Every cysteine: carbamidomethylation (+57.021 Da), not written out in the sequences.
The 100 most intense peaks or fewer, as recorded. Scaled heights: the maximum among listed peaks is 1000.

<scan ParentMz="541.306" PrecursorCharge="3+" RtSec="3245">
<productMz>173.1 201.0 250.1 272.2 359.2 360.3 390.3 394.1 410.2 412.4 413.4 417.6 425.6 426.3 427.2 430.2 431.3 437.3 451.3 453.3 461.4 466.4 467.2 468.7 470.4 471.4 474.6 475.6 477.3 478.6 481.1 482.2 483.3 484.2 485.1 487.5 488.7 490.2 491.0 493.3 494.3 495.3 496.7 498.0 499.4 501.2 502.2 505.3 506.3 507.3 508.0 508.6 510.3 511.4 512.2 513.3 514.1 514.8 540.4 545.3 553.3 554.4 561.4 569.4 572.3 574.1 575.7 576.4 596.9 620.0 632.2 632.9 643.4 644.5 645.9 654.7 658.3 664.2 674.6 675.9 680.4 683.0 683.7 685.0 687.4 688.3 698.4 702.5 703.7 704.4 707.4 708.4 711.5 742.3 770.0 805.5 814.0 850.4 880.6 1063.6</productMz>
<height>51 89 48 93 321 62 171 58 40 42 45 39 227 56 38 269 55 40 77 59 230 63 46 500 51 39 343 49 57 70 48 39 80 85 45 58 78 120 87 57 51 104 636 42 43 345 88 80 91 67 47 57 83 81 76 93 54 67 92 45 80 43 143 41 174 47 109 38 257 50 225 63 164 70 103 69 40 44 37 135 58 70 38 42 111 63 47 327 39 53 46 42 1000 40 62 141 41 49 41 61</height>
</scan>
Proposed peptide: TVPQAAAAAVVAAAASPR, probability 0.99
Mods: none
Elemental formula: C70H120N22O22
Share of listed intensity explained: 39%
Backbone bonds with an ion: 8 of 17
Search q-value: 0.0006
From protein: Uncharacterized protein (TCDM_08797, V5BBG5)
Position in protein: 5-22
Protein's organism: Trypanosoma cruzi
Order taken from the database: T1-V2, P3-V10, P17-R18
Interpreted peaks: a2 = 173.1 | b2 = 201.0 | y2 = 272.2 | y3 = 359.2 | y3 13C = 360.3 | y4 = 430.2 | y4 13C = 431.3 | y5-NH3 = 484.2 | b11(2+) = 490.2 | y5 = 501.2 | y5 13C = 502.2 | b13(2+) = 561.4 | y6 = 572.3 | b14(2+) = 596.9 | b15(2+) = 632.2 | y7 = 643.4 | y7 13C = 644.5 | b16(2+) = 675.9 | y16-H2O(2+) = 702.5 | y16(2+) = 711.5 | y8 = 742.3

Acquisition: Organism: Trypanosoma cruzi Dm28c. Enzyme: trypsin. Spectra were acquired on LTQ Orbitrap XL ETD. MS2 resolution: low (0.5 m/z tolerance).